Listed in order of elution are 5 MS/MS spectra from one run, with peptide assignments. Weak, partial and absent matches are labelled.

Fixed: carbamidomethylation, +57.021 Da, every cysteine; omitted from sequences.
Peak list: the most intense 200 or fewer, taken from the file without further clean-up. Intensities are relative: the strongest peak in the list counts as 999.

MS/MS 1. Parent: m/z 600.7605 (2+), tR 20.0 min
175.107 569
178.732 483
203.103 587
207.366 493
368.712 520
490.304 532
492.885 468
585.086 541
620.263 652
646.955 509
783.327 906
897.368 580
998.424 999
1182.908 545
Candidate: TTTNYNTDRD [0.90]
Molecular formula: C47H73N15O22
Precursor mass error: +0.8 ppm
Backbone bonds with an ion: 4 of 9
Protein: Uncharacterized protein (RvY_12594-1, A0A1D1VK14)
Position in protein: 188-197
Residues whose order the peaks leave open: N6-D10
Peak labels: a2 (175.11); b2 (203.10); y5 (620.26); y6 (783.33); y7 (897.37); y8 (998.42)

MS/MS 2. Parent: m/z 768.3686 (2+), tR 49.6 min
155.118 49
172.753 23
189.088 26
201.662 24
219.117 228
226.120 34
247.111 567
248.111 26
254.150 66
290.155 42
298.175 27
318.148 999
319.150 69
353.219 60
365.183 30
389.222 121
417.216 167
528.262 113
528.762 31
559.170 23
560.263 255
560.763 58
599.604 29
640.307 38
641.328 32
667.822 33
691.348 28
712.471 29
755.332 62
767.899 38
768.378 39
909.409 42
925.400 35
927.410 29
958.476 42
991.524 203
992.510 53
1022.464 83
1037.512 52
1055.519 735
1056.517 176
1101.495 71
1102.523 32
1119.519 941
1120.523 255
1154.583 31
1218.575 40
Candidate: M(ox)VAVPPGMQIDAM(diox)K [0.20]; else M(ox)VAVPPGM(diox)QIDAMK [0.15]
The peaks do not settle the modification site.
Peak labels, assuming the first: a2 (219.12); b2 (247.11); b3-CH4SO (254.15); a3 (290.16); b3 (318.15); b3 M+1 (319.15); b4-CH4SO (353.22); a4 (389.22); b4 (417.22); y10++ (560.26); y10++ M+1 (560.76); y9 (1022.46); y10-H2O (1101.50); y10 (1119.52); y10 M+1 (1120.52); y11 (1218.58)

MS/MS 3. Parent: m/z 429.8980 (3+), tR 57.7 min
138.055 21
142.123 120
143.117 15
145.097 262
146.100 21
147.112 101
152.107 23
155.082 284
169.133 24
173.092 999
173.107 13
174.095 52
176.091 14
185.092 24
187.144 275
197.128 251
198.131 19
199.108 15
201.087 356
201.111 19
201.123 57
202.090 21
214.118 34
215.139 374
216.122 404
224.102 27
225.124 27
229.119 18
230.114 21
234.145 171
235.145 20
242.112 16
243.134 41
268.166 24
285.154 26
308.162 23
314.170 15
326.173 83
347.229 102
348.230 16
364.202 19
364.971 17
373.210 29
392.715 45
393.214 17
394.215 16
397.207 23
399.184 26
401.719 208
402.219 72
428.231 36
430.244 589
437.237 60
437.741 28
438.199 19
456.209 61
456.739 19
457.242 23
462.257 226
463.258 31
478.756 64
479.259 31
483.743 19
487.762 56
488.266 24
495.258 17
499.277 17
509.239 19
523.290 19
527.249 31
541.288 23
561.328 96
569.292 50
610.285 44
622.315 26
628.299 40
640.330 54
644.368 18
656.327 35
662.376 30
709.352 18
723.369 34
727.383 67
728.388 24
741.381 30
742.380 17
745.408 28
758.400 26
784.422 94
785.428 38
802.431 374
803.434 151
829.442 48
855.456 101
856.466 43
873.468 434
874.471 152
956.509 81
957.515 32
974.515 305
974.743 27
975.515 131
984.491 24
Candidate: AEITAGT(-h2o)TVDLSK [0.70]; else AEITAGTT(-h2o)VDLSK [0.15]
The peaks do not settle the modification site.
Protein: Cytosolic-abundant heat soluble protein 3 (CAHS3, J7M3T1)
Position in protein: 136-148
Peak labels, assuming the first: y1 (147.11); a2 (173.09); a2 M+1 (174.10); internal T(-h2o)T (185.09); internal IT-CO (187.14); internal IT-H2O (197.13); internal IT-H2O M+1 (198.13); b2 (201.09); internal TV (201.12); b2 M+1 (202.09); internal IT (215.14); internal GT(-h2o)T-H2O (224.10); internal EI-H2O (225.12); internal DL (229.12); internal TAG (230.11); y2 (234.15); internal GT(-h2o)T (242.11); internal EI (243.13); b3 (314.17); y3 (347.23); y3 M+1 (348.23); y7-H2O++ (364.20); y7++ (373.21); y8-H2O++ (392.72); y8-H2O++ M+1 (393.21); b4-H2O (397.21); y8++ (401.72); y8++ M+1 (402.22); y9-H2O++ (428.23); y9++ (437.24); y9++ M+1 (437.74); y4 (462.26); y4 M+1 (463.26); y10-H2O++ (478.76); y10-H2O++ M+1 (479.26); y10++ (487.76); y10++ M+1 (488.27); y5 (561.33); y6-H2O (644.37); y6 (662.38); b8-H2O (709.35); y7 (745.41); y8-H2O (784.42); y8-H2O M+1 (785.43); y8 (802.43); y8 M+1 (803.43); y9-H2O (855.46); y9-H2O M+1 (856.47); y9 (873.47); y9 M+1 (874.47); y10-H2O (956.51); y10-H2O M+1 (957.52); y10 (974.52); y10 M+1 (975.52)

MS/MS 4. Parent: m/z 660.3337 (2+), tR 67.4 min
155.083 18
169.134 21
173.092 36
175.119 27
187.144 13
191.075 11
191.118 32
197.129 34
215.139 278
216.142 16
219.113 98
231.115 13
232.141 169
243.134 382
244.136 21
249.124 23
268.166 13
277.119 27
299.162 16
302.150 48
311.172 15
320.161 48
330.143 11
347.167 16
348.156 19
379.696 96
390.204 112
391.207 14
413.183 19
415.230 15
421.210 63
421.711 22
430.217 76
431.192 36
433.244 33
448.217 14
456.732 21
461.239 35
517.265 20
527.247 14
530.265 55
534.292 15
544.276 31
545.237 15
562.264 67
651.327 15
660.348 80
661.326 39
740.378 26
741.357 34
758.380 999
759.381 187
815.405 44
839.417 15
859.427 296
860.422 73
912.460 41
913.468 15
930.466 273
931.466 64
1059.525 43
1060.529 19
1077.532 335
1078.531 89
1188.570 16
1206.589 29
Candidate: LEFATPVNTDGR [0.99]
Molecular formula: C57H90N16O20
Precursor mass error: +0.8 ppm
Backbone bonds with an ion: 10 of 11
Protein: Vitellogenin (RvY_01073-1, A0A1D1UL42)
Position in protein: 766-777
Residues whose order the peaks leave open: P6-V7
Peak labels: internal AT-H2O (155.08); internal PV-CO (169.13); internal AT (173.09); y1 (175.12); internal FA-CO (191.12); internal PV (197.13); a2 (215.14); a2 M+1 (216.14); internal FA (219.11); y2 (232.14); b2 (243.13); b2 M+1 (244.14); internal EF-CO (249.12); internal EF (277.12); internal FAT-H2O (302.15); internal PVN (311.17); internal FAT (320.16); y3-NH3 (330.14); y3 (347.17); internal EFA (348.16); y7++ (379.70); b3 (390.20); b3 M+1 (391.21); y8-H2O++ (421.21); y8-H2O++ M+1 (421.71); y8++ (430.22); y4-NH3 (431.19); a4 (433.24); y4 (448.22); y9-H2O++ (456.73); b4 (461.24); internal PVNTD (527.25); y10-H2O++ (530.27); b5-H2O (544.28); y5-NH3 (545.24); y5 (562.26); parent-H2O++ (651.33); y7-H2O (740.38); y7-NH3 (741.36); y7 (758.38); y7 M+1 (759.38); y8 (859.43); y9-H2O (912.46); y9-H2O M+1 (913.47); y9 (930.47); y9 M+1 (931.47); y10-H2O (1059.53); y10-H2O M+1 (1060.53); y10 (1077.53); y10 M+1 (1078.53); y11-H2O (1188.57); y11 (1206.59)

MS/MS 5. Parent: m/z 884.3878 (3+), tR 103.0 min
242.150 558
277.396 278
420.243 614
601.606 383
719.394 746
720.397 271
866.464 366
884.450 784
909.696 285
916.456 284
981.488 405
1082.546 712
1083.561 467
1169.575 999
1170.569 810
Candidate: LQDTEDDGYGNSWSTDFAEVTTAK via the M+1 peak [0.90]
Molecular formula: C113H164N28O46
Backbone bonds with an ion: 7 of 23
Protein: MACPF domain-containing protein (RvY_01464-1, A0A1D1UGE4)
Position in protein: 807-830
Residues whose order the peaks leave open: L1-Q2, D3-W13, A18-V20, T21-K24
Peak labels: b2 (242.15); y4 (420.24); y7 (719.39); y7 M+1 (720.40); y8 (866.46); y9 (981.49); y10 (1082.55); y11 (1169.58); y11 M+1 (1170.57)

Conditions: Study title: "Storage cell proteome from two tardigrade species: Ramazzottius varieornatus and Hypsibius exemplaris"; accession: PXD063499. The study's record names Ramazzottius varieornatus and Hypsibius exemplaris. Recorded for this sample: material: storage cells; treatment: starved 48 h. Digestion of the proteins employed trypsin. For these measurements the instrument was Orbitrap Exploris 480 and fragmentation was done by HCD.